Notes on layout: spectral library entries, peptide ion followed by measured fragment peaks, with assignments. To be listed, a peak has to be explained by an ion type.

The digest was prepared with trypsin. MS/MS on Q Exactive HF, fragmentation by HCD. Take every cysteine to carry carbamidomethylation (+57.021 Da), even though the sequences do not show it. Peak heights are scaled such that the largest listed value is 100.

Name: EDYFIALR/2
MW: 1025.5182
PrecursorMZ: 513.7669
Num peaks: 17
102.06 12 a1
120.08 82 imm F
136.08 100 imm Y
158.09 6 y1-NH3
175.12 32 y1
185.13 7 int(IA)
217.08 9 a2
227.07 14 b2-H2O
245.08 22 b2
271.18 8 y2-NH3
288.20 12 y2
359.24 57 y3
390.13 8 b3-H2O
472.32 55 y4
619.39 45 y5
782.46 19 y6
897.48 7 y7
Certainty: 0.99